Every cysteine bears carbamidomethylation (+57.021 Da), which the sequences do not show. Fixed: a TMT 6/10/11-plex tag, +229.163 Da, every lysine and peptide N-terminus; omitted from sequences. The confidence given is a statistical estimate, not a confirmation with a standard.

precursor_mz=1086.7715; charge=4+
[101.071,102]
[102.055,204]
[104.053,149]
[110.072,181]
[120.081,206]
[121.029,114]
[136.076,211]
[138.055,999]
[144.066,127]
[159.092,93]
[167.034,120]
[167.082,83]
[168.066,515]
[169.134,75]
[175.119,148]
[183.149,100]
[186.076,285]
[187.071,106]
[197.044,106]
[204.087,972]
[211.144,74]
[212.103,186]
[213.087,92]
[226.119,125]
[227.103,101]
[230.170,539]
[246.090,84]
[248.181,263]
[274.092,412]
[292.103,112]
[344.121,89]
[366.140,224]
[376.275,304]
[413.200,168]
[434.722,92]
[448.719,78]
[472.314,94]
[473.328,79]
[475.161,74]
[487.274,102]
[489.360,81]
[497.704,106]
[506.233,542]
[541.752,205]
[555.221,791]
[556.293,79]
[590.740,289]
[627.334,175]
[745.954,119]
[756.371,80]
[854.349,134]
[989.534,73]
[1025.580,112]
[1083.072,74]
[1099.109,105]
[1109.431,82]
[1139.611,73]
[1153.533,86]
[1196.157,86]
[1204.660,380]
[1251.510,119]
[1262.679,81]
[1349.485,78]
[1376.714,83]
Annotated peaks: 745.954 [y8(2+)]; 1025.580 [y13(2+)]; 1099.109 [y14(2+) +F]; 1204.660 [y16(2+) +PN]; 487.274 [b3 +GAE]; 854.349 [b6 +S(+79.97)AE]; 1349.485 [b11]; 1196.157 [y16-NH3(2+)]; 556.293 [b4-H3PO4]; 627.334 [b5-H3PO4]; 756.371 [b6-H3PO4]; 1109.431 [b9-H3PO4]; 1251.510 [b11-H3PO4]; 102.055 [imm(E)]; 104.053 [imm(M)]; 120.081 [imm(F)]; 159.092 [imm(W)]; 230.170 [cleaved tag]
What it could be:
- GAES(+79.97)AES(+79.97)ADAAIMNNDPNFTETIDESKKEWLI - 90%
Mods: phosphorylation on S4 and phosphorylation on S7
Monoisotopic mass: 4343.0202 Da
Matched intensity: 23%
Bonds covered: 7 of 31
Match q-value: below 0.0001
Species: Mus musculus
Neutral mass: 4343.057 Da
Order not shown by the fragments: G1-E3, S4-E6, S7-A11, I12-D16, P17-N18, T20-D24, E25-I32

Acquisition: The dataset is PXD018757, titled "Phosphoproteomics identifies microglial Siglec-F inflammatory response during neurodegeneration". Sample: Mus musculus. The peptides result from digestion with trypsin. The peptide ions were fragmented by HCD.